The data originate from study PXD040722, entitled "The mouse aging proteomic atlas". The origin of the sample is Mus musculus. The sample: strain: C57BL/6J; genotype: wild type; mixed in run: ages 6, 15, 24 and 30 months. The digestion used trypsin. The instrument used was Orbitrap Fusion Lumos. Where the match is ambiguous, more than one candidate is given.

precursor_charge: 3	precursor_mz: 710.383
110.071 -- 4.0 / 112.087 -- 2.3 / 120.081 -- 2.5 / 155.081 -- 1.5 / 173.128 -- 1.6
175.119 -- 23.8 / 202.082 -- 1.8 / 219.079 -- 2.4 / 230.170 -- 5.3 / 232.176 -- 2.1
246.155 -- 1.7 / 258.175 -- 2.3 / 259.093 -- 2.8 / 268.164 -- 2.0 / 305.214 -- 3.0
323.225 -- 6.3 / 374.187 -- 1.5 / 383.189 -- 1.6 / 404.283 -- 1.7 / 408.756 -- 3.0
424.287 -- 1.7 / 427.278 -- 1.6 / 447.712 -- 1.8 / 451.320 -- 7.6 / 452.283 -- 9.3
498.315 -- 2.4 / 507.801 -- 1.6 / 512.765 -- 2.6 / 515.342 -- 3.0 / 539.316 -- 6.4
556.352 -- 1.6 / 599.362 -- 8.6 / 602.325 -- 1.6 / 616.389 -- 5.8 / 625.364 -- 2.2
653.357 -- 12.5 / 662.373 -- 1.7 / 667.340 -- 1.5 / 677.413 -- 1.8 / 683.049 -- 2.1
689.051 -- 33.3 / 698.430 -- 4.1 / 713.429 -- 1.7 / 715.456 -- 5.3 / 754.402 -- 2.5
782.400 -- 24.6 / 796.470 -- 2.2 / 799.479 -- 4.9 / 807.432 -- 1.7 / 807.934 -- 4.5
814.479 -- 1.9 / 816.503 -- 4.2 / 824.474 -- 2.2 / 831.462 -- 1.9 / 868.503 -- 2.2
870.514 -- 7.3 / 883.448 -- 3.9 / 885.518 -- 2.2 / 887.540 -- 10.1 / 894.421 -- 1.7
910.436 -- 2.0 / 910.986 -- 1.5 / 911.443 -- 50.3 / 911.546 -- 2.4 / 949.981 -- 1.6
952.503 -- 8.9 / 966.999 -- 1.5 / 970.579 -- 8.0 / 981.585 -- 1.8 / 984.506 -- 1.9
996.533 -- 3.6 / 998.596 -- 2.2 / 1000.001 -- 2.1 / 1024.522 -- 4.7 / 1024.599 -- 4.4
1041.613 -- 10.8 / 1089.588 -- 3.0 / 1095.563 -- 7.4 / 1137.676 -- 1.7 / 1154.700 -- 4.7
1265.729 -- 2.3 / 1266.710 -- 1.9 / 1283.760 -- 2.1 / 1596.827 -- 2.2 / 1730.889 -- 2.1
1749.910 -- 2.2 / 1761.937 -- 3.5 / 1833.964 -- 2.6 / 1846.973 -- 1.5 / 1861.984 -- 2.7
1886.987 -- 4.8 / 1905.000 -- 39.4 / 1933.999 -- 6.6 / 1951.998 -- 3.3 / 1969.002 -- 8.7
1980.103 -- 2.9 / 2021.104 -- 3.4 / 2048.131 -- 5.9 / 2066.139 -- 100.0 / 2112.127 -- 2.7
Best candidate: (tmtpro)-FSNEEIAM(ox)ATVTALRR
Confidence in the match: 0.99
Could also be: none close
Modifications: a TMTpro tag on the N-terminus and oxidation on M8; Elemental formula: C85[13C]7H154N24[15N]2O29S; Monoisotopic mass: 2128.1271 Da; Explained intensity: 47%; Backbone bonds with an ion: 13 of 15; Measured neutral mass: 2128.127 Da; Order taken from the database: A13-R15
Fragment annotation: 911.44 is b5 | 689.05 is prec-64^3 | 782.40 is b4 | 175.12 is y1 | 653.36 is b3 | 1041.61 is y10-64 | 887.54 is y8 | 452.28 is b1 | 599.36 is y5-17 | 970.58 is y9-64 | 1095.56 is b7 | 870.51 is y8-17 | 539.32 is b2 | 616.39 is y5 | 715.46 is y6 | 799.48 is y7-17 | 1024.52 is b6 | 1154.70 is y11-64 | 816.50 is y7 | 698.43 is y6-17 | 883.45 is a5 | 996.53 is a6 | 408.76 is y7^2 | 515.34 is y4 | 305.21 is cleaved tag | 754.40 is a4 | 120.08 is immonium F | 498.32 is y4-17 | 258.18 is y4^2 | 112.09 is immonium R-17 | 625.36 is a3 | 424.29 is a1 | 894.42 is b5-17 | 427.28 is y3-17